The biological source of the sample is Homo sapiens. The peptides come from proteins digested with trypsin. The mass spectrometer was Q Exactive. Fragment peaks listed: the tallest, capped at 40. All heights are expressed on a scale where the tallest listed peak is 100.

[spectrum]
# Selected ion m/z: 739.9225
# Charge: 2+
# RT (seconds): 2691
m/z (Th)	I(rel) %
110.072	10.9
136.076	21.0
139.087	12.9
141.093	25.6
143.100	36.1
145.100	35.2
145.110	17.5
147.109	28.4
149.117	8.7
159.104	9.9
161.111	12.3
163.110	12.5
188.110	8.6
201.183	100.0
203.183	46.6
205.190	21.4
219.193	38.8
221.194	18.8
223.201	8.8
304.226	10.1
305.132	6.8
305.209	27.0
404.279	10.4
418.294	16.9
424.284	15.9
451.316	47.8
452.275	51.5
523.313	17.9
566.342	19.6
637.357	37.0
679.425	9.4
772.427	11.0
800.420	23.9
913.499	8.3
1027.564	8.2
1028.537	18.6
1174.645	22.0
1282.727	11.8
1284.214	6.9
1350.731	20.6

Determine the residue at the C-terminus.
That is lysine (K).

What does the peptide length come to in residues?
Number of residues: 7.

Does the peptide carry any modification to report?
Yes, it carries an iTRAQ 8-plex tag on the N-terminus and an iTRAQ 8-plex tag on K7.

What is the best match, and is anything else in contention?
1. [+304.2054]-FANYIDK[+304.2054] (confident)

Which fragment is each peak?
136.076: immonium Y, 305.209: whole tag, 424.284: a1, 451.316: y1, 452.275: b1, 523.313: b2, 566.342: y2, 637.357: b3, 679.425: y3, 772.427: a4, 800.420: b4, 913.499: b5, 1027.564: y6, 1028.537: b6

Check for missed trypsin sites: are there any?
It has none.

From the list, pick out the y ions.
y1, y2, y3 and y6.

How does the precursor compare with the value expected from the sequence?
Expected m/z 739.9268; deviation -5.8 ppm.